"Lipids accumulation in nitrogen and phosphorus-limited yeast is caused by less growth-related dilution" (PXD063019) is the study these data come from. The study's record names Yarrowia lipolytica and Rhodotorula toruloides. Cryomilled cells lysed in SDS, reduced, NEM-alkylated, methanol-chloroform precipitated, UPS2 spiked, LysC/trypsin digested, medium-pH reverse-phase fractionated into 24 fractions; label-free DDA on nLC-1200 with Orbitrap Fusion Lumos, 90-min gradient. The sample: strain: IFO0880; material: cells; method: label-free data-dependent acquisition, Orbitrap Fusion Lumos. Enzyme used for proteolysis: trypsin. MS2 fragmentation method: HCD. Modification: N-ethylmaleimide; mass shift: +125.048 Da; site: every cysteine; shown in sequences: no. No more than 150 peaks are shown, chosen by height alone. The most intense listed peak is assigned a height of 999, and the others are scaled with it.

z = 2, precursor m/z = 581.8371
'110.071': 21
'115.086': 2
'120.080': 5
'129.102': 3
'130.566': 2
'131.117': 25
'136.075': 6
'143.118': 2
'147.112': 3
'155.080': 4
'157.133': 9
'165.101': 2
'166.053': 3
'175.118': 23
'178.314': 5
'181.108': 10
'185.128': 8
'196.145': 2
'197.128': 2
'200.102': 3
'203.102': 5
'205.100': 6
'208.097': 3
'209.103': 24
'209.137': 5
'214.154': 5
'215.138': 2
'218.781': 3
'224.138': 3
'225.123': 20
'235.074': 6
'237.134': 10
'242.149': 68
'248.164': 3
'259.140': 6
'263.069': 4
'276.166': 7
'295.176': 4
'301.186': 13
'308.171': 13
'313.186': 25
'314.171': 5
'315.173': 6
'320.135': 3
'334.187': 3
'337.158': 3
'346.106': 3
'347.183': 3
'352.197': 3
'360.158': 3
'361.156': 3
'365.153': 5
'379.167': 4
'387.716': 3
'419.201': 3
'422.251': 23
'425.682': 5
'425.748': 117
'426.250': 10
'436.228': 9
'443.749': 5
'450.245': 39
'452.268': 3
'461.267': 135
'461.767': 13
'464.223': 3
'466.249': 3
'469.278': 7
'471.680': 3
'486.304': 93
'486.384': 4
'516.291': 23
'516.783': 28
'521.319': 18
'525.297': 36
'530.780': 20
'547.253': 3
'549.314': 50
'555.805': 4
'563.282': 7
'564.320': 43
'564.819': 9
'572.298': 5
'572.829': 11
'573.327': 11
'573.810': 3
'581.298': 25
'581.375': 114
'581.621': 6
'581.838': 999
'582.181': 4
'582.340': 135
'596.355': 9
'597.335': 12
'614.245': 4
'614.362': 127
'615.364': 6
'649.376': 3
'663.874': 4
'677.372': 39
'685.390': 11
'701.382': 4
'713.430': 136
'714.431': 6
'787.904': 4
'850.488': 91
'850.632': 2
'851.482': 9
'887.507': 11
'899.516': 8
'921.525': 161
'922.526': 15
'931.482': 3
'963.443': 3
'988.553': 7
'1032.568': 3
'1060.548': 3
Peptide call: LQAHVQPITR
Estimated probability: 99%
Intensity explained: 84%
Backbone bonds with an ion: 9 of 9
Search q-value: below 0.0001
Precursor neutral mass: 1161.660 Da
Annotation:
precursor 2+ 581.84
y8 921.53
y6 713.43
y8 2+ 461.27
precursor 2+ isotope 582.34
y5 614.36
y7 2+ 425.75
y4 486.30
y7 850.49
b2 242.15
b5 549.31
b4 450.25
b6 677.37
y9 2+ 525.30
y9-NH3 2+ 516.78
b3 313.19
AH internal 209.10
y1 175.12
a4 422.25
y9-H2O 2+ 516.29
immonium H 110.07
b2-NH3 225.12
a5 521.32
y8 isotope 922.53
AHV internal 308.17
y8 2+ isotope 461.77
y5-NH3 597.34
precursor-NH3 2+ 573.33
precursor-H2O 2+ 572.83
b8 887.51
HV internal 237.13
y7 2+ isotope 426.25
AH-CO internal 181.11
y5-H2O 596.36
QAHV internal 436.23
b9 988.55
y2 276.17
y4-NH3 469.28
y2-NH3 259.14
y5 isotope 615.36
y6 isotope 714.43
HV-CO internal 209.14
a2 214.15
b3-H2O 295.18
b7 2+ 387.72
QA internal 200.10
a6 649.38
b2-H2O 224.14
IT internal 215.14
IT-H2O internal 197.13